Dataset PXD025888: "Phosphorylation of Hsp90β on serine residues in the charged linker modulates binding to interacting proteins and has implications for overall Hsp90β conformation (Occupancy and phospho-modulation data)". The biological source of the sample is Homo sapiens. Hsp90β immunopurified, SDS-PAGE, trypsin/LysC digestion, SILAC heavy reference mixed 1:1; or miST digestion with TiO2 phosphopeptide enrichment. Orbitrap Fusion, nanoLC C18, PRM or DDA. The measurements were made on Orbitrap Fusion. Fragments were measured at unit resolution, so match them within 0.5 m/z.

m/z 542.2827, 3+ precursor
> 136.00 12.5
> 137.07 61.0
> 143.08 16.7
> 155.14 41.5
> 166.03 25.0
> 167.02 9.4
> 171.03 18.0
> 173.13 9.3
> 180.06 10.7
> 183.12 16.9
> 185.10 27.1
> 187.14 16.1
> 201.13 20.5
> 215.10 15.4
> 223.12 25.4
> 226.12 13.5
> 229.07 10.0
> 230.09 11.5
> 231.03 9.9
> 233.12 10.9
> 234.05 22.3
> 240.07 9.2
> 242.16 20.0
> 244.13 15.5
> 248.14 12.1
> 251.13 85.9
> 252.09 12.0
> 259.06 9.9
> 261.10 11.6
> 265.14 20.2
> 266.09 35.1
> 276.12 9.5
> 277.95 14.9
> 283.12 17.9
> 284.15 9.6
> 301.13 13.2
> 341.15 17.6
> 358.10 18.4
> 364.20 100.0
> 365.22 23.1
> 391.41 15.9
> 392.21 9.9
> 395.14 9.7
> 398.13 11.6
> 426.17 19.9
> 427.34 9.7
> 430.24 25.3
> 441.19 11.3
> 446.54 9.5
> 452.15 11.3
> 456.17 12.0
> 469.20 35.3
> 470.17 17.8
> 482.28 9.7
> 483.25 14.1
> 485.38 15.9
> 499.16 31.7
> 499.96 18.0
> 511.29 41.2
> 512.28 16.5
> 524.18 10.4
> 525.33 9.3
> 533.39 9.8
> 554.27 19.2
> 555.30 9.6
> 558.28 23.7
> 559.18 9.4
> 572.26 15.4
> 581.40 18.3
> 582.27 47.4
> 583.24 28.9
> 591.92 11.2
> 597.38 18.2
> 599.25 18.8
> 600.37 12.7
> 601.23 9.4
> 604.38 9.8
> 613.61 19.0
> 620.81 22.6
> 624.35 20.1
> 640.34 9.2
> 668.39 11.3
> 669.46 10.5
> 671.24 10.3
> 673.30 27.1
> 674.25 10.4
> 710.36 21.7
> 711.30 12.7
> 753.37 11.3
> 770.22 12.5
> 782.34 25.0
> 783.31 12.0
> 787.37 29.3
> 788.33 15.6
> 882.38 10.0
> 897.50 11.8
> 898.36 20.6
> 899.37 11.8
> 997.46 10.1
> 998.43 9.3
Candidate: IHIFAQQNDQFQK[+8.0142] 0.99
Mods: a heavy SILAC label on K13; Precursor mass error: +0.8 ppm; Share of listed intensity explained: 38%; Bond coverage: 11 of 12; Protein: Elongator complex protein 2 (ELP2, Q6IA86); Position in protein: 187-199; Protein's organism: Homo sapiens; Observed mass: 1623.826 Da; Order not shown by the fragments: I1-H2
Assigned peaks: y1 at 155.14, y2 at 283.12, y3 at 430.24, y4 at 558.28, y5 at 673.30, y6 at 787.37, b2 at 251.13, b3 at 364.20, b4 at 511.29, b5 at 582.27, b6 at 710.36, y1-H2O at 137.07, y2-H2O at 265.14, y2-NH3 at 266.09, b2-H2O at 233.12, a2 at 223.12, b3 M+1 at 365.22, b4 M+1 at 512.28, y4 M+1 at 559.18, y5 M+1 at 674.25, b6 M+1 at 711.30, y6 M+1 at 788.33